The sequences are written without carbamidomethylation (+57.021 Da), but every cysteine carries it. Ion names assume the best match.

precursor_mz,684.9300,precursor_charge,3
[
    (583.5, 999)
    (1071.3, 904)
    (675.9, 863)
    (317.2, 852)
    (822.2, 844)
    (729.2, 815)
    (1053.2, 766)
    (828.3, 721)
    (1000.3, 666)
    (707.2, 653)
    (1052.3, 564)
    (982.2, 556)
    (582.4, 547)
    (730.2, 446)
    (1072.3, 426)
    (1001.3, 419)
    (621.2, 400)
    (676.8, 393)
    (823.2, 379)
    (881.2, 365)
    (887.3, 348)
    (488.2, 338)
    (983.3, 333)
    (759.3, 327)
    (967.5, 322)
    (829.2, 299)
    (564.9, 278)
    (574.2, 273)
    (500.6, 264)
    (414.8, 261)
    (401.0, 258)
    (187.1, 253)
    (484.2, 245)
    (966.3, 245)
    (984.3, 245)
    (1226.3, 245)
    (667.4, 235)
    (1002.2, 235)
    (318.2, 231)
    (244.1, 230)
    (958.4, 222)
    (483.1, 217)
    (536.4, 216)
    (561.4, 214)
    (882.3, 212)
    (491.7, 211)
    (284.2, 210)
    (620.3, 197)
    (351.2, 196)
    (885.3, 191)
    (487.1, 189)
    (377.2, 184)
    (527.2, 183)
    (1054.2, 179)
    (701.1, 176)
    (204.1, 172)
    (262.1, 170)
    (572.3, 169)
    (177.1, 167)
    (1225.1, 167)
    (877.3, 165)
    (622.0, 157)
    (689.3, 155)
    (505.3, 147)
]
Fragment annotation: 262.1 = y2 | 377.2 = y3 | 505.3 = y4 | 707.2 = y6 | 822.2 = y7 | 982.2 = y8 | 1053.2 = y9 | 729.2 = b6 | 828.3 = b7 | 414.8 = b7^2 | 885.3 = b8 | 1000.3 = b9 | 500.6 = b9^2 | 1071.3 = b10 | 536.4 = b10^2 | 487.1 = y4-H2O | 887.3 = b16-H2O^2 | 701.1 = a6 | 491.7 = y8^2 or b9-H2O^2 | 527.2 = y9^2 or b10-H2O^2 | 730.2 = b6 13C | 823.2 = y7 13C | 829.2 = b7 13C | 983.3 = y8 13C | 1001.3 = b9 13C | 1054.2 = y9 13C | 1072.3 = b10 13C
Best candidate: DVDHDFVGDACDSDQDKD
ID confidence: 0.99
Calculated monoisotopic mass: 2051.7651 Da | Backbone bonds with an ion: 10 of 17 | Observed mass: 2051.768 Da | Termini: one end was not made by the enzyme | Residues whose order the peaks leave open: D1-F6, S13-D14, K17-D18

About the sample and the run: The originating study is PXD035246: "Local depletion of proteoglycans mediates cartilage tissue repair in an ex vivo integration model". The sample derives from Sus scrofa domesticus. Porcine articular cartilage explants were injured (cut) or left uninjured and cultured to study how damaged cartilage surfaces integrate. Newly synthesized proteins were labelled by pulsed SILAC (heavy arginine and lysine for 7 days after a light pre-culture) and the integration tissue was analysed by proteomics. Sample conditions: material: articular cartilage explant; medium: SILAC DMEM with 10% dialyzed FBS, heavy arginine and lysine. The protease here was trypsin. Which instrument and fragmentation? Orbitrap Fusion Lumos and HCD. The fragment scans are low resolution (about ±0.5 m/z).